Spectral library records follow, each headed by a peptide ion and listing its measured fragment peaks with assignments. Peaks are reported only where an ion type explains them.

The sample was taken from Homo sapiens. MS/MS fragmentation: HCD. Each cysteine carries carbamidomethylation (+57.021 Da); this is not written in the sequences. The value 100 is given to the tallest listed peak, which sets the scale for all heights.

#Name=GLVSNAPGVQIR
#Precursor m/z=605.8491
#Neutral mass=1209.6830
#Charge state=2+
143.118 : 25% <a2+>
158.092 : 4% <y1-NH3+>
171.112 : 27% <b2+>
175.119 : 11% <y1+>
187.108 : 7% <int(VS)>
200.139 : 22% <int(VQ-CO)>
202.082 : 9% <int(SN)>
228.133 : 4% <int(VQ)>
270.181 : 9% <b3+>
273.118 : 5% <int(SNA)>
288.203 : 4% <y2+>
335.205 : 11% <y6++>
372.187 : 4% <int(VSNA)>
382.207 : 3% <int(PGVQ)>
416.261 : 5% <y3+>
524.279 : 3% <b6-H2O+>
525.268 : 6% <b6-NH3+>
572.352 : 6% <y5+>
652.378 : 5% <y6-NH3+>
669.403 : 100% <y6+>
740.439 : 23% <y7+>
854.483 : 20% <y8+>
924.492 : 5% <y9-NH3+>
941.514 : 47% <y9+>
//
Probability: 0.99

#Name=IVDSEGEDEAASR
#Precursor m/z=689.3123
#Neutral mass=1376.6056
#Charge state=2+
102.055 : 22% <imm. E>
175.119 : 19% <y1+>
185.165 : 100% <a2+>
199.071 : 10% <int(SE-H2O)>
201.087 : 20% <int(EA)>
203.066 : 7% <int(DS)>
213.160 : 30% <b2+>
215.103 : 4% <int(VD)>
217.081 : 7% <int(SE)>
262.151 : 9% <y2+>
328.186 : 11% <b3+>
333.186 : 6% <y3+>
404.225 : 14% <y4+>
533.269 : 21% <y5+>
648.294 : 13% <y6+>
777.330 : 7% <y7+>
834.357 : 47% <y8+>
963.391 : 11% <y9+>
1050.429 : 23% <y10+>
1147.434 : 7% <y11-H2O+>
1165.457 : 58% <y11+>
//
Probability: 0.99

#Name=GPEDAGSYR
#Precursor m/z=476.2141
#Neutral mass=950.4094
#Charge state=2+
127.088 : 73% <a2+>
136.077 : 78% <imm. Y>
155.083 : 60% <b2+>
175.120 : 60% <y1+>
227.104 : 10% <int(PE)>
251.104 : 9% <int(SY)>
338.182 : 8% <y2+>
342.131 : 20% <int(PED)>
425.216 : 7% <y3+>
465.214 : 21% <y4-NH3+>
482.241 : 79% <y4+>
553.277 : 100% <y5+>
668.301 : 79% <y6+>
779.333 : 23% <y7-H2O+>
797.336 : 40% <y7+>
//
Probability: 0.99